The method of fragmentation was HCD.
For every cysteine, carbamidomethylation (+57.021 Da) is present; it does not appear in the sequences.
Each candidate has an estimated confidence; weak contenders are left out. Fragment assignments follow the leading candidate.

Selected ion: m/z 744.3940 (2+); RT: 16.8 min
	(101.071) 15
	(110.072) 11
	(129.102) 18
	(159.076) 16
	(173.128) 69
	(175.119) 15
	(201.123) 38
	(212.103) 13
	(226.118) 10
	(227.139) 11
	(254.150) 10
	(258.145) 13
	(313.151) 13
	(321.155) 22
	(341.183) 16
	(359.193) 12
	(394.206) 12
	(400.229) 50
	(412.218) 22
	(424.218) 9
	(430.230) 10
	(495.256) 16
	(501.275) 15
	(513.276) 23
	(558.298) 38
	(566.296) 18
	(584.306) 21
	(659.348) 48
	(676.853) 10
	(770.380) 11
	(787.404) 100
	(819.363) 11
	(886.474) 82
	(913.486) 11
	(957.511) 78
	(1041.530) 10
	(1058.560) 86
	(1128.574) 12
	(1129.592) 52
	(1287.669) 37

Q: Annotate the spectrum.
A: y1 175.119; y3 400.229; y4 501.275; y5 558.298; y6 659.348; y7 787.404; y7^2+ 394.206; y8 886.474; y9 957.511; y10 1058.560; y11 1129.592; y13 1287.669; b2 201.123; b3 258.145; b4 359.193; b5 430.230; y7-17 770.380; y10-17 1041.530; b4-18 341.183; b5-18 412.218; b7-18 584.306; a2 173.128; int. GT 159.076; int. PQ 226.118; imm. Q 101.071

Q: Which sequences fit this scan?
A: SLGTATAVQTGTPQR
P(correct): 99%
Close rivals: none close

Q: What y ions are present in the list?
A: y1, y3, y4, y5, y6, y7, y8, y9, y10, y11 and y13.